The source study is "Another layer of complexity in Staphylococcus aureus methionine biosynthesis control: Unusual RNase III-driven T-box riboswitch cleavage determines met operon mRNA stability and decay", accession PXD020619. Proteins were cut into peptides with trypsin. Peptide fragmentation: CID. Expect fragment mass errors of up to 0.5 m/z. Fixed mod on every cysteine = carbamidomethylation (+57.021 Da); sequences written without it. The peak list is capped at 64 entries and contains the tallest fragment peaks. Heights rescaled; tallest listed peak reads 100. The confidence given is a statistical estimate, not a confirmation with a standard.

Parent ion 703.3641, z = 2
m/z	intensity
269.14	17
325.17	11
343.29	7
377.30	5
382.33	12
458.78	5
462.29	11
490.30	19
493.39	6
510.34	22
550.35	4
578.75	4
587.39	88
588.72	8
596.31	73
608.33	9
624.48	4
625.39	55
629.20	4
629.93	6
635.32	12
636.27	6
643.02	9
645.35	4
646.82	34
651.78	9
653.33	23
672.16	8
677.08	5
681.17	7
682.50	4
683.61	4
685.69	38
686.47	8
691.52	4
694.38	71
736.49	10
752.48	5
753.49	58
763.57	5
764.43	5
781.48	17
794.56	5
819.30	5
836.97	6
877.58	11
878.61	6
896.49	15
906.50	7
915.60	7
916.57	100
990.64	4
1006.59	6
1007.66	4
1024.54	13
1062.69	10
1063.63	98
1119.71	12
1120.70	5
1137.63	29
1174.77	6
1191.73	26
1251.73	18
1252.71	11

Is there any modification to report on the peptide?
Yes. What should be reported: a heavy SILAC label on K11.

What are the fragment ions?
916.57 y(7)
1063.63 y(8)
587.39 y(9)-H2O²⁺
596.31 y(9)²⁺
694.38 parent-H2O²⁺
753.49 y(6)
625.39 y(5)
646.82 y(10)²⁺
1137.63 b(9)
1191.73 y(9)
653.33 b(5)
510.34 y(4)
490.30 b(4)
1251.73 b(10)
269.14 y(2)
781.48 b(6)
896.49 b(7)
1024.54 b(8)
382.33 y(3)
1119.71 b(9)-H2O
635.32 b(5)-H2O
462.29 a(4)
1252.71 b(10) iso1
325.17 b(3)-H2O
736.49 y(6)-NH3
608.33 y(5)-NH3
343.29 b(3)
493.39 y(4)-NH3
1006.59 b(8)-H2O
636.27 b(5)-H2O iso1
763.57 b(6)-H2O
458.78 y(7)²⁺
377.30 y(6)²⁺

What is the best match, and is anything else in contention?
1. LTQFYQDQINK(+8): 99%

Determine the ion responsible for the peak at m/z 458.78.
That's y(7)²⁺ at m/z 458.78, in other words the last 7 residues (YQDQINK), charge 2+.

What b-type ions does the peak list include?
b3, b4, b5, b6, b7, b8, b9 and b10.